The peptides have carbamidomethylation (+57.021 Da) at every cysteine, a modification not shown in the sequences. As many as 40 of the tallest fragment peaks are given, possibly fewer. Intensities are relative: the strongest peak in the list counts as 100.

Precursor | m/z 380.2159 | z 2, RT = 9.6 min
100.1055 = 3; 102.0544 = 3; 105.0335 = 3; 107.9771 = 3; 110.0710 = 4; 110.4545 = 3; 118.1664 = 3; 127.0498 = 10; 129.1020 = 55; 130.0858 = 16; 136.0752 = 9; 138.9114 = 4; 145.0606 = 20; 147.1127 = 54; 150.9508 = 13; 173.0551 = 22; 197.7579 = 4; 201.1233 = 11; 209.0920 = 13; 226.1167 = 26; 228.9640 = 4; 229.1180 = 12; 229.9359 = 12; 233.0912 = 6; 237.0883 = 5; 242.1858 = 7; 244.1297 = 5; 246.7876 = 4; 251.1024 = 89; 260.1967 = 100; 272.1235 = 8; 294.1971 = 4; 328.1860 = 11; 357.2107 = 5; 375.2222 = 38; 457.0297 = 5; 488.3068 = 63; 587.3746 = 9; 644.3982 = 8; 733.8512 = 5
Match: DGVLDLK, probability 0.99
Precursor mass error: -0.2 ppm | Intensity explained: 65% | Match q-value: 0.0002 | Measured neutral mass: 758.417 Da
Interpreted peaks: 147.1127 -> y1, 260.1967 -> y2, 375.2222 -> y3, 488.3068 -> y4, 587.3746 -> y5, 644.3982 -> y6, 173.0551 -> b2, 272.1235 -> b3, 129.1020 -> y1-H2O, 130.0858 -> y1-NH3, 242.1858 -> y2-H2O, 357.2107 -> y3-H2O, 145.0606 -> a2, 244.1297 -> a3, 201.1233 -> LD-CO internal, 229.1180 -> LD internal, 328.1860 -> VLD internal

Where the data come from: Digestion: trypsin. Source instrument: Orbitrap Fusion Lumos.